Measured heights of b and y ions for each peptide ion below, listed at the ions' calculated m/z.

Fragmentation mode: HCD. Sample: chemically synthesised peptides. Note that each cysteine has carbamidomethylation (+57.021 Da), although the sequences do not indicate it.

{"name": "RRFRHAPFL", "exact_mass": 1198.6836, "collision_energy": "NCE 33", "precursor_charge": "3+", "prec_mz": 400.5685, "peaks": [[132.102,100,"y(1)+"],[157.108,15,"b(2)++"],[279.170,42,"y(2)+"],[308.693,21,"b(4)++"],[376.223,21,"y(3)+"],[377.223,67,"b(5)++"],[412.741,76,"b(6)++"],[461.268,36,"b(7)++"],[534.802,27,"b(8)++"],[616.379,12,"b(4)+"]]}

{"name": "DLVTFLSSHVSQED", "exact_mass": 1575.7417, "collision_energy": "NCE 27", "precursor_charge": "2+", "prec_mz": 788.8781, "peaks": [[134.045,11,"y(1)+"],[229.118,100,"b(2)+"],[263.087,15,"y(2)+"],[328.187,39,"b(3)+"],[391.146,8,"y(3)+"],[429.234,29,"b(4)+"],[478.178,5,"y(4)+"],[576.303,10,"b(5)+"],[577.246,3,"y(5)+"],[689.387,11,"b(6)+"],[714.305,12,"y(6)+"],[722.359,4,"b(13)++"],[776.419,3,"b(7)+"],[801.337,15,"y(7)+"],[888.369,41,"y(8)+"],[1000.510,5,"b(9)+"],[1001.453,41,"y(9)+"],[1099.578,16,"b(10)+"],[1148.522,29,"y(10)+"],[1186.610,18,"b(11)+"],[1249.570,49,"y(11)+"],[1314.669,12,"b(12)+"],[1348.638,4,"y(12)+"]]}

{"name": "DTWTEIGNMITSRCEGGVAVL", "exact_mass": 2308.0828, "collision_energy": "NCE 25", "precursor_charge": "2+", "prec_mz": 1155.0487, "peaks": [[231.170,5,"y(2)+"],[403.161,7,"b(3)+"],[458.297,4,"y(5)+"],[504.209,12,"b(4)+"],[515.319,6,"y(6)+"],[633.251,24,"b(5)+"],[644.361,4,"y(7)+"],[746.336,31,"b(6)+"],[803.357,13,"b(7)+"],[804.392,5,"y(8)+"],[897.893,8,"b(15)++"],[917.400,9,"b(8)+"],[926.404,4,"b(16)++"],[953.972,5,"y(18)++"],[954.914,33,"b(17)++"],[960.493,15,"y(9)+"],[1004.449,66,"b(18)++"],[1039.967,100,"b(19)++"],[1047.011,7,"y(19)++"],[1047.525,21,"y(10)+"],[1048.440,23,"b(9)+"],[1089.501,60,"b(20)++"],[1148.573,35,"y(11)+"],[1161.525,15,"b(10)+"],[1261.657,14,"y(12)+"],[1262.572,10,"b(11)+"],[1392.697,5,"y(13)+"]]}

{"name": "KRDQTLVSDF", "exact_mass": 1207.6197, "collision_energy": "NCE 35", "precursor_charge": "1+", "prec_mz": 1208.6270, "peaks": [[285.203,12,"b(2)+"],[400.230,24,"b(3)+"],[528.289,6,"b(4)+"],[629.337,3,"b(5)+"],[742.421,5,"b(6)+"],[841.489,7,"b(7)+"],[928.521,4,"b(8)+"],[1043.548,100,"b(9)+"],[1080.532,5,"y(9)+"]]}

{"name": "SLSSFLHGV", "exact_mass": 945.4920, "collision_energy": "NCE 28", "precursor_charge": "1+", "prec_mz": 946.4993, "peaks": [[201.123,2,"b(2)+"],[288.155,2,"b(3)+"],[312.167,100,"y(3)+"],[375.187,2,"b(4)+"],[425.251,21,"y(4)+"],[522.256,10,"b(5)+"],[572.319,10,"y(5)+"],[635.340,9,"b(6)+"],[659.351,8,"y(6)+"],[746.383,11,"y(7)+"],[772.399,54,"b(7)+"],[829.420,22,"b(8)+"]]}

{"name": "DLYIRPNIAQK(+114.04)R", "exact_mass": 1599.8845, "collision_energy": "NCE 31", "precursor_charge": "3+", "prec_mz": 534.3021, "peaks": [[175.119,1,"y(1)+"],[229.118,7,"b(2)+"],[392.182,1,"b(3)+"],[417.257,1,"y(2)+"],[545.315,5,"y(3)+"],[548.820,7,"y(8)++"],[605.362,36,"y(9)++"],[616.353,4,"y(4)+"],[686.894,100,"y(10)++"],[729.437,1,"y(5)+"],[872.462,2,"b(7)+"],[940.532,3,"y(7)+"]]}